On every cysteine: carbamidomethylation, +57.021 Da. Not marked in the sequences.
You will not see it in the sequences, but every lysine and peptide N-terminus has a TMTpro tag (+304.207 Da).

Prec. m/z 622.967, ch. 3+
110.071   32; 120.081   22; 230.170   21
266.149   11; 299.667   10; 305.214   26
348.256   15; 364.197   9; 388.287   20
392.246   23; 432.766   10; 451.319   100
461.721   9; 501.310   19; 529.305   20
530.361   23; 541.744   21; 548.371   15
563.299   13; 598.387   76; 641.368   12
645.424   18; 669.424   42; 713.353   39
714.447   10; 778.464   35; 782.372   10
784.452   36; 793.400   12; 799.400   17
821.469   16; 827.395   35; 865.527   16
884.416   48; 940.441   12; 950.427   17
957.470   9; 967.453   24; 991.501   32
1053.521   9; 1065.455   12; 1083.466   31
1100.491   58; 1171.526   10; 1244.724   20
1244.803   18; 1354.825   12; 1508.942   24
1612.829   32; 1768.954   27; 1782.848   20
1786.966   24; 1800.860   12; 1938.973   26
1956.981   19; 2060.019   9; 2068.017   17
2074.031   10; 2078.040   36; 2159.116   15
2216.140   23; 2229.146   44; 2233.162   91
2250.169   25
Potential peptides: {"SHS[Phospho]DNGTDAFK": "near certain, 99%"}
Modified residues: phosphorylation on S3
Elemental formula: C64[13C]14H122N17[15N]4O29P
Monoisotopic mass: 1865.8806 Da
Bond coverage: 6 of 10
Protein: Sorbin and SH3 domain-containing protein 2 (Sorbs2, O35413)
Residues the ladder does not order: S3-T7
Peaks accounted for:
m/z 451.319: y1
m/z 598.387: y2
m/z 669.424: y3
m/z 784.452: y4
m/z 392.246: b1
m/z 529.305: b2
m/z 299.667: b3-H3PO4 2+
m/z 713.353: b4-H3PO4
m/z 827.395: b5-H3PO4
m/z 884.416: b6-H3PO4
m/z 1100.491: b8-H3PO4
m/z 1171.526: b9-H3PO4
m/z 501.310: a2
m/z 110.071: imm. H
m/z 120.081: imm. F
m/z 305.214: tag ion

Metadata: The sample analysed here came from Rattus norvegicus. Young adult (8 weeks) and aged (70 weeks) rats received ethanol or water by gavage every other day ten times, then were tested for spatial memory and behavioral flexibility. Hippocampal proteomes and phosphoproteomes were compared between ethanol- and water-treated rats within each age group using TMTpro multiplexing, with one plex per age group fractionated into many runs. The digestion used trypsin. The mass spectrometer was Q Exactive HF.